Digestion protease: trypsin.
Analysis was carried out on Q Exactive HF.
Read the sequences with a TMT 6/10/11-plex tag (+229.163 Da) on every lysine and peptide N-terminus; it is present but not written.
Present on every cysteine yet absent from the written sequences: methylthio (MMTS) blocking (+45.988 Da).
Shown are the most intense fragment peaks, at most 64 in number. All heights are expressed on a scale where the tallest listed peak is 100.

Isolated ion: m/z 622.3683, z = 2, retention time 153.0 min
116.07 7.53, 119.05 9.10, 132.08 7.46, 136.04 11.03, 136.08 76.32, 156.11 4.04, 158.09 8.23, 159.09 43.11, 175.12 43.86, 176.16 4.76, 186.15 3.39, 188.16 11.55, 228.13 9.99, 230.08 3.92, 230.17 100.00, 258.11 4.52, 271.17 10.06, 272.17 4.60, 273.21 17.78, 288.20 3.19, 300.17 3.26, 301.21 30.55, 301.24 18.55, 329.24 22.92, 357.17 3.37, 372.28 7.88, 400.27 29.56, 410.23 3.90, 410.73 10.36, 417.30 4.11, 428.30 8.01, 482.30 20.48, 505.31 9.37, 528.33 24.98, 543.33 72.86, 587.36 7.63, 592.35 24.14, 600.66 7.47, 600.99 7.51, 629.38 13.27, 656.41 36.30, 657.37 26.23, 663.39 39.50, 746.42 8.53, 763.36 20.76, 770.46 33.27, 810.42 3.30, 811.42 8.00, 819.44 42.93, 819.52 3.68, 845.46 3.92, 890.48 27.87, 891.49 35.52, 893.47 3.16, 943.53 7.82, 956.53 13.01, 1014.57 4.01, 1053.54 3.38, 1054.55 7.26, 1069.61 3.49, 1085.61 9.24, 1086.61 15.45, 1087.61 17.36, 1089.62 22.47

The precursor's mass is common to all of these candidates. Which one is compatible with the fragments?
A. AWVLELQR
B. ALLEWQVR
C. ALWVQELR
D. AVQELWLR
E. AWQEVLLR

D, i.e. AVQELWLR. How many b and y ions match? 4 for A, 5 for B, 6 for C, 11 for D and 6 for E.

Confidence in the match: very high
Assigned peaks: 175.12 (y1), 288.20 (y2), 587.36 (y4), 943.53 (y7), 301.21 (b1), 400.27 (b2), 528.33 (b3), 657.37 (b4), 770.46 (b5), 956.53 (b6), 1069.61 (b7), 158.09 (y1-NH3), 271.17 (y2-NH3), 273.21 (a1), 372.28 (a2), 629.38 (a4), 357.17 (VQE internal), 159.09 (imm W), 230.17 (tag ion)